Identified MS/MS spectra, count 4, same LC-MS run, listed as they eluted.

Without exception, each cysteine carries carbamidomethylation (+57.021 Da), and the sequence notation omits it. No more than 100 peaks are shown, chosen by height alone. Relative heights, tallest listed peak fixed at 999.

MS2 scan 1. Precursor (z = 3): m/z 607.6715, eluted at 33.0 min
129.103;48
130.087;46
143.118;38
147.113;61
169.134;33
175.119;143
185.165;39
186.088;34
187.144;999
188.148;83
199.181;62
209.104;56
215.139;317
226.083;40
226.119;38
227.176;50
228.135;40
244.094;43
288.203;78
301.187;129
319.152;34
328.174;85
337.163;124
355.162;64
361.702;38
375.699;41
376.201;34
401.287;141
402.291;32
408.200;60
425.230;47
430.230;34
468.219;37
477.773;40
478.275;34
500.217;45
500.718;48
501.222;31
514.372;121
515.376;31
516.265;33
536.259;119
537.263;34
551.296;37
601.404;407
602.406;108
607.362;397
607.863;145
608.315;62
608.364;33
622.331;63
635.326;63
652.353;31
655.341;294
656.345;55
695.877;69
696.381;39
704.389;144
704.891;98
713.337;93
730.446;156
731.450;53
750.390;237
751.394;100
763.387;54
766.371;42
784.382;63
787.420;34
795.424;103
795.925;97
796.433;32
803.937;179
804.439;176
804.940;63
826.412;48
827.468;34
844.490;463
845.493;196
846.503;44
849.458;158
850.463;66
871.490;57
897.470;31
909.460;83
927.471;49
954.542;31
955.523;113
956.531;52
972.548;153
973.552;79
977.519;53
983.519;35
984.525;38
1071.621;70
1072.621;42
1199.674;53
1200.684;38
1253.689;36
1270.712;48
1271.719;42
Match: TLAQHAQVQNESLLIR [confident, 99%]
Fragment assignments:
187.144,a(2)
844.490,y(7)
601.404,y(5)
215.139,b(2)
750.390,b(7)
845.493,y(7) iso1
803.937,y(14)^2
804.439,y(14)^2 iso1
849.458,b(8)
730.446,y(6)
972.548,y(8)
704.389,y(12)^2
175.119,y(1)
401.287,y(3)
337.163,internal AQH
514.372,y(4)
955.523,y(8)-NH3
602.406,y(5) iso1
795.424,y(14)-NH3^2
751.394,b(7) iso1
704.891,y(12)^2 iso1
795.925,y(14)-NH3^2 iso1
188.148,a(2) iso1
973.552,y(8) iso1
288.203,y(2)
1071.621,y(9)
695.877,y(12)-NH3^2
850.463,b(8) iso1
804.940,y(14)^2 iso2
622.331,b(6)
199.181,internal LL-CO
408.200,internal AQHA
209.104,internal HA
731.450,y(6) iso1
977.519,b(9)
1199.674,y(10)
956.531,y(8)-NH3 iso1
227.176,internal LL
1270.712,y(11)
425.230,b(8)^2
846.503,y(7) iso2
244.094,internal NE
1072.621,y(9) iso1
1271.719,y(11) iso1
375.699,b(7)^2
226.083,internal NE-H2O
477.773,y(8)-H2O^2
228.135,internal QV
696.381,y(12)-NH3^2 iso1
1200.684,y(10) iso1
551.296,b(5)
1253.689,y(11)-NH3
376.201,b(7)^2 iso1
827.468,y(7)-NH3
478.275,y(8)-H2O^2 iso1
402.291,y(3) iso1
796.433,y(14)-NH3^2 iso2
515.376,y(4) iso1
954.542,y(8)-H2O
Likely co-fragmented peptide: GQYGHAVITLEPQEPGK/3 at m/z 608.65, with y(1) 147.113, b(2) 186.088, y(3) 301.187, y(4) 430.230, y(6) 655.341, b(7) 713.337, y(7) 784.382, y(8) 897.470, b(9) 927.471

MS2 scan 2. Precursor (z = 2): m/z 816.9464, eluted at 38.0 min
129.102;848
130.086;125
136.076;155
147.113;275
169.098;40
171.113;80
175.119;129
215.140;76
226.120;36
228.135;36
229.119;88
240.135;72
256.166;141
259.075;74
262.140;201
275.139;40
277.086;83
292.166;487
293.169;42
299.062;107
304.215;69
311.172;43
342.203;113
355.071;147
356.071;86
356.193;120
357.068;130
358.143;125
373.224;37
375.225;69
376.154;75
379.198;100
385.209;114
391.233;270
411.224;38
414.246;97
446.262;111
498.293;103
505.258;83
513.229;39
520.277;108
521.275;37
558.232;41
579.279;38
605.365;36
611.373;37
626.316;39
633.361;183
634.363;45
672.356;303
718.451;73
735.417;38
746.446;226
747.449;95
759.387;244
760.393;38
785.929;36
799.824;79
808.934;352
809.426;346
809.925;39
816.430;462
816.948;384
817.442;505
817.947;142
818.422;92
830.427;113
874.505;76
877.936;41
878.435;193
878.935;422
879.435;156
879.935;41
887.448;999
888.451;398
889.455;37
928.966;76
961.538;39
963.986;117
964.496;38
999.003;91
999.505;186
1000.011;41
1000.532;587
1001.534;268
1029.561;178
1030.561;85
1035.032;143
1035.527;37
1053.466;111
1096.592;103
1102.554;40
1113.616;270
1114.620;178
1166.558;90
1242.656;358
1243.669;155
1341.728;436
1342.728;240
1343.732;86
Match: YKVELIGASPEAIDK [confident, 99%]
Fragment assignments:
887.448,y(9)
129.102,y(1)-H2O
1000.532,y(10)
292.166,b(2)
1341.728,y(13)
888.451,y(9) iso1
816.948,precursor^2
1242.656,y(12)
672.356,y(6)
147.113,y(1)
1113.616,y(11)
391.233,b(3)
1001.534,y(10) iso1
759.387,y(7)
1342.728,y(13) iso1
746.446,b(6)
262.140,y(2)
633.361,b(5)
1114.620,y(11) iso1
1243.669,y(12) iso1
136.076,immonium Y
130.086,y(1)-NH3
830.427,y(8)
342.203,internal VEL
446.262,y(4)
520.277,b(4)
1096.592,y(11)-NH3
747.449,b(6) iso1
229.119,internal VE
1343.732,y(13) iso2
171.113,internal IG
874.505,b(8)
718.451,a(6)
375.225,y(3)
634.363,b(5) iso1
293.169,b(2) iso1
275.139,b(2)-NH3
961.538,b(9)
411.224,internal PEAI
735.417,y(14)^2
760.393,y(7) iso1
373.224,b(3)-H2O
889.455,y(9) iso2
605.365,a(5)

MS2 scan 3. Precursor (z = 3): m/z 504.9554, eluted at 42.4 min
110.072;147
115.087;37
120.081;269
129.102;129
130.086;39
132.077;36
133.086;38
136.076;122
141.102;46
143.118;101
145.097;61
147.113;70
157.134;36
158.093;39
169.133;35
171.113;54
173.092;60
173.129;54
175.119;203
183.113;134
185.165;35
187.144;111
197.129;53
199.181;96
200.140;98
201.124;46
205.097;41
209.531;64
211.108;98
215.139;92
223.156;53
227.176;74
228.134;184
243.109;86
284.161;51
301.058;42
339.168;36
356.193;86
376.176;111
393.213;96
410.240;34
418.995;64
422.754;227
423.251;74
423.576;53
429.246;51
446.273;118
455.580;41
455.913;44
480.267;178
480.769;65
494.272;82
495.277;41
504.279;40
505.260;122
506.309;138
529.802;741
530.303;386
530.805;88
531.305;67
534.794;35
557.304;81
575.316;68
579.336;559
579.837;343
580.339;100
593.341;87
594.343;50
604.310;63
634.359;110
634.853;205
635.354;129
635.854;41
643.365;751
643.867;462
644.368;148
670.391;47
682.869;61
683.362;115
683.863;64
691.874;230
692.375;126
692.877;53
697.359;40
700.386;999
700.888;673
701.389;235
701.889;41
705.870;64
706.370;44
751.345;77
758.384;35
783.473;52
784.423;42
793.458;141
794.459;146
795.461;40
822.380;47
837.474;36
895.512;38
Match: INQVVDRIEASLR [confident, 99%]
Fragment assignments:
700.386,y(12)^2
643.365,y(11)^2
529.802,y(9)^2
700.888,y(12)^2 iso1
579.336,y(10)^2
643.867,y(11)^2 iso1
530.303,y(9)^2 iso1
579.837,y(10)^2 iso1
701.389,y(12)^2 iso2
691.874,y(12)-NH3^2
422.754,y(7)^2
634.853,y(11)-NH3^2
175.119,y(1)
228.134,b(2)
480.267,y(8)^2
644.368,y(11)^2 iso2
183.113,internal SL-H2O
635.354,y(11)-NH3^2 iso1
692.375,y(12)-NH3^2 iso1
446.273,y(4)
634.359,y(11)-H2O^2
580.339,y(10)^2 iso2
200.140,a(2)
211.108,b(2)-NH3
530.805,y(9)^2 iso2
243.109,internal NQ
356.193,b(3)
557.304,y(5)-H2O
423.251,y(7)^2 iso1
575.316,y(5)
531.305,y(9)^2 iso3
480.769,y(8)^2 iso1
173.129,internal SL-CO
692.877,y(12)-NH3^2 iso2
429.246,y(4)-NH3
670.391,y(6)-H2O
201.124,internal SL
701.889,y(12)^2 iso3
635.854,y(11)-NH3^2 iso2
158.093,y(1)-NH3
339.168,b(3)-NH3

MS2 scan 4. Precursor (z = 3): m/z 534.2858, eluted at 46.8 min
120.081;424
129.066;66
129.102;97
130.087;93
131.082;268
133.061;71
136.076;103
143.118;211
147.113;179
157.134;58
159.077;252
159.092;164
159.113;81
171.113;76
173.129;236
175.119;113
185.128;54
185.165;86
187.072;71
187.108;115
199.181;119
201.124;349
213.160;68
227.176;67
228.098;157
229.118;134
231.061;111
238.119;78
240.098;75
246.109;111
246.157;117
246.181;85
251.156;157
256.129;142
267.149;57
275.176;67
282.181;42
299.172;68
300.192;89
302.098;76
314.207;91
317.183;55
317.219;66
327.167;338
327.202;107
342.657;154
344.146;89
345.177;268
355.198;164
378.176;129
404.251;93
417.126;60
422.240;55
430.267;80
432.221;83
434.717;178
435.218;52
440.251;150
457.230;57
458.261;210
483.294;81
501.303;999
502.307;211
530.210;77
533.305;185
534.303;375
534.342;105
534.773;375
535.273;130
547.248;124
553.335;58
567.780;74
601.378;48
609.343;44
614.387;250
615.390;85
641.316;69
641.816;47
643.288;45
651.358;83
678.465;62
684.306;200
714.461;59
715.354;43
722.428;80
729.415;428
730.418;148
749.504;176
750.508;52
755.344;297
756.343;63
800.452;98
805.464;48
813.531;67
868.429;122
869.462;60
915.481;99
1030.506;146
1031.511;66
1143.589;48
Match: SASVILDDADLPSAVK [confident, 99%]
Fragment assignments:
501.303,y(5)
729.415,y(7)
201.124,internal LD-CO
327.167,b(4)-H2O
131.082,a(2)
345.177,b(4)
159.077,b(2)
614.387,y(6)
143.118,internal AV-CO
502.307,y(5) iso1
458.261,b(5)
147.113,y(1)
355.198,internal PSAV
228.098,b(3)-H2O
251.156,y(5)^2
440.251,b(5)-H2O
730.418,y(7) iso1
1030.506,y(10)
256.129,internal PSA
229.118,internal LD
199.181,internal IL-CO
187.108,internal SV
231.061,internal DD
246.109,b(3)
915.481,y(9)
800.452,y(8)
129.102,y(1)-H2O
130.087,y(1)-NH3
404.251,y(4)
344.146,internal LDD
300.192,y(3)-NH3
185.165,internal VI-CO
615.390,y(6) iso1
246.181,y(2)
483.294,y(5)-H2O
159.113,y(3)^2
430.267,a(5)
238.119,internal PSA-H2O
171.113,internal AV
302.098,internal DDA
187.072,internal DA
213.160,internal VI
227.176,internal IL
1031.511,y(10) iso1
317.219,y(3)
417.126,internal DDAD
553.335,b(6)-H2O
457.230,internal ILDD
317.183,a(4)
1143.589,y(11)

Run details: Sample source (organism): Cupriavidus necator H16. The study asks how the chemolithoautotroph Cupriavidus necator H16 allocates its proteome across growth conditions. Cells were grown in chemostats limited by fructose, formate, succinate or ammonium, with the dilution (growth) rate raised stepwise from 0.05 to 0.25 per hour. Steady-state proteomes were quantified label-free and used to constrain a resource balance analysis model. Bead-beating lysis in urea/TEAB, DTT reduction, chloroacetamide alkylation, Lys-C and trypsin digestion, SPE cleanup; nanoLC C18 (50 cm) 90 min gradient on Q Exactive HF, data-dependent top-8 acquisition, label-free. The sample: strain: H16 (DSM 428); genome: GCA_000009285.2; material: whole cells; setting: chemostat steady state; medium: minimal medium, ammonium limitation (fructose carbon source); dilution rate: 0.25 per hour. Digestion of the proteins employed trypsin. Acquisition: HCD on Q Exactive HF.